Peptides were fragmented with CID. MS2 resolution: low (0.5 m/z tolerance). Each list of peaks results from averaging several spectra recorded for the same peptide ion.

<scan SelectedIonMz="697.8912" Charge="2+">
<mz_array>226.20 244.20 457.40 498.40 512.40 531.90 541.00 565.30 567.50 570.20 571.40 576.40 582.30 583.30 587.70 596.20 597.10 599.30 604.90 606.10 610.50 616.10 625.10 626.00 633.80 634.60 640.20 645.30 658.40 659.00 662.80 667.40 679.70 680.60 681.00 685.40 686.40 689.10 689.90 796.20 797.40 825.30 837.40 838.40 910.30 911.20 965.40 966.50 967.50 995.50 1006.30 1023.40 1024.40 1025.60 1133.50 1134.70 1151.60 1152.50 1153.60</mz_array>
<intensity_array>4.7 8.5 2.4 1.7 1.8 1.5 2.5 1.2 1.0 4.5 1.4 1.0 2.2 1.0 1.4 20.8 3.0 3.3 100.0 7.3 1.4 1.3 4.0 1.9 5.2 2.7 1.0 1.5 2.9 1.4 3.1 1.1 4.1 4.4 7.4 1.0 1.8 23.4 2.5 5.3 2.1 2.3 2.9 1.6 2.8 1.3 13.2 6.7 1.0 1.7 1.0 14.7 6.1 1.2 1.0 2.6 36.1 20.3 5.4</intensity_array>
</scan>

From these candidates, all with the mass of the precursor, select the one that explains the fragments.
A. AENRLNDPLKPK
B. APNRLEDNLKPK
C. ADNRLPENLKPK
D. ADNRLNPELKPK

Choice C, ADNRLPENLKPK. Matched b and y ions per candidate: 10 for A, 11 for B, 15 for C and 12 for D.

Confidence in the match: firm, 99%
Marked peaks: 604.90 is y10^2+ | 1151.60 is b10 | 689.10 is parent-H2O^2+ | 596.20 is y10-H2O^2+ or y10-NH3^2+ | 1152.50 is b10 isotope | 1023.40 is b9 | 244.20 is y2 | 1024.40 is b9 isotope | 796.20 is b7 | 226.20 is y2-H2O | 570.20 is b5 | 599.30 is y5 | 910.30 is b8 | 1134.70 is b10-NH3 | 825.30 is y7 | 582.30 is y5-NH3 | 911.20 is b8 isotope | 583.30 is y5-NH3 isotope